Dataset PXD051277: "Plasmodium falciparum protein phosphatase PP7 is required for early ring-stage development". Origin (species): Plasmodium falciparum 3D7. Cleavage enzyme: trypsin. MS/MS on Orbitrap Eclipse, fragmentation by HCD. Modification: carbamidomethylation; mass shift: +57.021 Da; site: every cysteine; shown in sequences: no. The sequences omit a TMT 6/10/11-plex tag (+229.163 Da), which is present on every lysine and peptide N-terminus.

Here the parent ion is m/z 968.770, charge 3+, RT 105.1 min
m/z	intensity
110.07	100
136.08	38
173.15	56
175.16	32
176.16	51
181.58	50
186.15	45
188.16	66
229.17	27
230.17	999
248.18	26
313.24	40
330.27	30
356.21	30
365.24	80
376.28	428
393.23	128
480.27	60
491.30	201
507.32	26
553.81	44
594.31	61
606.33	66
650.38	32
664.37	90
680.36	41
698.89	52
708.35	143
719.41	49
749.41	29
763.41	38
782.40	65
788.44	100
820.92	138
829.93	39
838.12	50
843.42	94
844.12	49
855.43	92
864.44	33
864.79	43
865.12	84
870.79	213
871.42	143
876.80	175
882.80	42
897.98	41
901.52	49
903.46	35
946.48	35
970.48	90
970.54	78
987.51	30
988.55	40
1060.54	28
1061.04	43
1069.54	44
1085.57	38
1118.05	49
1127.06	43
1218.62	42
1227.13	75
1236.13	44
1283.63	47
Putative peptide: YSNNYVKS[+79.9663]EDS[+79.9663]IS[+79.9663]LDDK
Probability: 0.99
Mods: phosphorylation on S8, phosphorylation on S11 and phosphorylation on S13 | Chemical formula: C108[13C]12H192N24[15N]3O49P3 | Bonds covered: 11 of 16 | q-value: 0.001 | Protein: Uncharacterized protein (PF3D7_1335800, Q8IDX2) | Species: Plasmodium falciparum | Neutral mass: 2903.288 Da
Ions assigned: 136.08 is Imm-Y | 230.17 is intact tag | 365.24 is a1 | 376.28 is y1 | 393.23 is b1 | 480.27 is b2 | 491.30 is y2 | 594.31 is b3 | 606.33 is y3 | 664.37 is b7^2+ | 680.36 is a4 | 698.89 is b8-H3PO4^2+ | 708.35 is b4 | 719.41 is y4 | 763.41 is b9-H3PO4^2+ | 788.44 is y5-H3PO4 | 820.92 is b10-H3PO4^2+ | 843.42 is a5 | 871.42 is b5 | 901.52 is y6-H3PO4 | 970.48 is b6